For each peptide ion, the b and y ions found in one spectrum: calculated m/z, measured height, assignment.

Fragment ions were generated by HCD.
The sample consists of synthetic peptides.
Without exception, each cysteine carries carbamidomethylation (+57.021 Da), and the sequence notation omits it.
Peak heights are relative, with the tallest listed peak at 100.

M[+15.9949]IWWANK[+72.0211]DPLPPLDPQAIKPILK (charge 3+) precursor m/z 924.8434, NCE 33
147.113 41 y(1)
187.144 9 y(3)++
260.197 15 y(2)
261.127 18 b(2)
447.206 41 b(3)
470.334 28 y(4)
504.334 10 y(9)++
598.429 12 y(5)
633.285 15 b(4)
666.916 9 y(12)++
704.323 10 b(5)
715.443 100 y(13)++
782.550 8 y(7)
1007.661 54 y(9)
1332.825 12 y(12)
1429.878 39 y(13)
1537.751 16 b(12)

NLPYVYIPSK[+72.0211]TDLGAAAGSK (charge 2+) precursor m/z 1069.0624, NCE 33
147.113 1 y(1)
228.134 7 b(2)
234.145 1 y(2)
291.166 4 y(3)
325.187 11 b(3)
362.203 6 y(4)
433.241 7 y(5)
488.250 4 b(4)
504.278 7 y(6)
561.299 16 y(7)
587.319 8 b(5)
637.833 3 y(13)++
674.383 16 y(8)
694.375 1 y(14)++
732.374 1 b(12)++
750.382 8 b(6)
789.410 7 y(9)
863.466 4 b(7)
890.458 9 y(10)
955.499 1 y(18)++
1090.574 4 y(11)
1177.606 5 y(12)
1274.659 100 y(13)
1387.743 13 y(14)
1550.806 14 y(15)
1649.875 2 y(16)
1812.938 1 y(17)
1909.991 1 y(18)

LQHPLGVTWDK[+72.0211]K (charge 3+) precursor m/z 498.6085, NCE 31
147.113 100 y(1)
242.150 6 b(2)
323.687 2 b(6)++
347.229 55 y(2)
375.195 15 y(5)++
379.209 32 b(3)
423.745 2 b(8)++
462.256 67 y(3)
476.262 6 b(4)
574.298 6 b(10)++
589.346 2 b(5)
646.367 37 b(6)
648.335 40 y(4)
674.356 1 b(11)++
745.436 28 b(7)
749.383 41 y(5)
846.483 5 b(8)
848.451 5 y(6)
905.473 7 y(7)
1018.557 5 y(8)
1115.609 3 y(9)